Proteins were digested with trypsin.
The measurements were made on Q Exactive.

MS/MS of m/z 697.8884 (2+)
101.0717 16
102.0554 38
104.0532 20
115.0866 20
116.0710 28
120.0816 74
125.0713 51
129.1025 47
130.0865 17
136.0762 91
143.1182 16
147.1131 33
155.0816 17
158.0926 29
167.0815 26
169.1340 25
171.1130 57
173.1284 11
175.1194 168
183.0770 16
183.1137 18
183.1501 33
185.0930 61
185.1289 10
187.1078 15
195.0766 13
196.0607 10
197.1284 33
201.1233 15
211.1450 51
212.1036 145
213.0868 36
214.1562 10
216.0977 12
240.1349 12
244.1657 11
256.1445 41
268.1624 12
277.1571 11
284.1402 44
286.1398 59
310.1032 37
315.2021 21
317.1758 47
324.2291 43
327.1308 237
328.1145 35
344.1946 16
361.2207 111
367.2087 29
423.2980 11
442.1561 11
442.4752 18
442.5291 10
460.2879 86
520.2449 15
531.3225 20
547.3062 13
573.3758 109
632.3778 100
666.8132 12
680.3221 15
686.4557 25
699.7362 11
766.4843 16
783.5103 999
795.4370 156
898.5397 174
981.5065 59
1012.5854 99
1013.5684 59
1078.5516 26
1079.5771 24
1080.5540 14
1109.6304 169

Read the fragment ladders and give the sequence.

At charge 2+, a precursor m/z of 697.8884 gives a neutral mass of 1393.762 Da.

y series from the C-terminal end, starting value H2O + H+ (19.018):
y1 175.1194: +156.1016 = R
y3 361.2207: +186.1013 = a gap that could be S + V
y4 460.2879: +99.0672 = V
y5 573.3758: +113.0879 = L/I
y6 686.4557: +113.0799 = L/I
y7 783.5103: +97.0546 = P
y8 898.5397: +115.0294 = D
y9 1012.5854: +114.0457 = N
y10 1109.6304: +97.0450 = P
Subtracting the last y ion from MH+: 285.14 = a gap that could be E + R, or V + W

Stepping through the b ions from the N-terminus, beginning from a proton (1.007):
b2 171.1130: +170.1057 = a gap that could be A + V, or G + L/I
b3 286.1398: +115.0268 = D

The steps fix [170.1057]DPNDPLLV[186.1013]R, where a mass stands for residues that they leave open. I and L are not distinguished.

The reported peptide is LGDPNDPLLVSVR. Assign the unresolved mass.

The gap of 170.1057 is LG, calculated 170.106.
The gap of 186.1013 is SV, calculated 186.100.
The peptide's calculated mass is 1393.757 Da.

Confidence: 0.99
Fragment ions: y1 at 175.1194, y3 at 361.2207, y4 at 460.2879, y5 at 573.3758, y6 at 686.4557, y7 at 783.5103, y8 at 898.5397, y9 at 1012.5854, y10 at 1109.6304, b2 at 171.1130, b3 at 286.1398, y1-NH3 at 158.0926, y3-NH3 at 344.1946, y7-NH3 at 766.4843, a2 at 143.1182, int(PL-CO) at 183.1501, int(DP-CO) at 185.0930, int(VS) at 187.1078, int(PL) at 211.1450, int(PN) at 212.1036, int(DP) at 213.0868, int(PLL) at 324.2291, int(DPN) at 327.1308, int(PLLV) at 423.2980, int(DPND) at 442.1561